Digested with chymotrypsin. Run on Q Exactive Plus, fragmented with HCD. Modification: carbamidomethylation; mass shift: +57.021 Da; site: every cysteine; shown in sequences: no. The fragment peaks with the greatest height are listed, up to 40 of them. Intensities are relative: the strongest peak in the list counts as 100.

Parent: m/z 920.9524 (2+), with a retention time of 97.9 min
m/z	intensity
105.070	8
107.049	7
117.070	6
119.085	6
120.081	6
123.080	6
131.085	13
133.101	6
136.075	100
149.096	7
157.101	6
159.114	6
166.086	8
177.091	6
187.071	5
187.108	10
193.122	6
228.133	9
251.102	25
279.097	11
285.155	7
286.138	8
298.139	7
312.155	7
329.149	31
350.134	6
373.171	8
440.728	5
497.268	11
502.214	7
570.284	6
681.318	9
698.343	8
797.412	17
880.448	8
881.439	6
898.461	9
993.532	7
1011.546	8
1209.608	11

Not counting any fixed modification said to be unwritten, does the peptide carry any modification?
No modifications to list.

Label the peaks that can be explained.
| m/z | ion |
|---|---|
| 166.086 | y1 |
| 329.149 | y2 |
| 228.133 | b2 |
| 285.155 | b3 |
| 698.343 | b7 |
| 797.412 | b8 |
| 898.461 | b9 |
| 1011.546 | b10 |
| 681.318 | b7-NH3 |
| 880.448 | b9-H2O |
| 881.439 | b9-NH3 |
| 993.532 | b10-H2O |
| 1209.608 | b12-H2O |
| 159.114 | SV-CO internal |
| 187.071 | GE internal |
| 187.108 | SV internal |
| 251.102 | DY-CO internal |
| 279.097 | DY internal |
| 286.138 | VAD internal |
| 350.134 | ADY internal |
| 373.171 | SVAD internal |
| 120.081 | imm F |
| 136.075 | imm Y |

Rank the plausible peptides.
#1 VQGLGENVTIESVADYF, near certain

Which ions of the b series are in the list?
b2, b3, b7, b8, b9 and b10.